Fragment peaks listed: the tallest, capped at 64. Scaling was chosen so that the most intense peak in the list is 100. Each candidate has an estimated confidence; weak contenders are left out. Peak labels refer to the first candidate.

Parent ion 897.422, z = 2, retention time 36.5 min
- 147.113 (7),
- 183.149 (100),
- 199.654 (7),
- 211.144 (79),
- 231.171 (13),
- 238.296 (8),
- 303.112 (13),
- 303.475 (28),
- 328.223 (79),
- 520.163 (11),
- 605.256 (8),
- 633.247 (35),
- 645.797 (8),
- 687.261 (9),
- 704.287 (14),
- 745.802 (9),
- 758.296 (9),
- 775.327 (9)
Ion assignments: 183.149 (PI-CO internal); 211.144 (PI internal); 231.171 (y2); 303.112 (b2); 328.223 (y3); 520.163 (b4); 605.256 (a5); 633.247 (b5); 687.261 (b6-NH3); 704.287 (b6); 758.296 (b7-NH3); 775.327 (b7)
Candidates, best first:
- (cam)-NMC(cam)GLAAC(cam)ASYPIPLV (35%)
Precursor neutral mass: 1792.829 Da

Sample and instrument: Sample: Homo sapiens. The study asks whether elexacaftor/tezacaftor/ivacaftor (ETI) modulator therapy shifts the cystic fibrosis sputum proteome toward health. Sputum from people with cystic fibrosis was sampled before and after starting ETI and compared with sputum from healthy volunteers and with repeat samples from patients not eligible for ETI, using label-free proteomics. The sample: material: sputum. Proteins were subjected to digestion with trypsin. These spectra were measured on Q Exactive HF.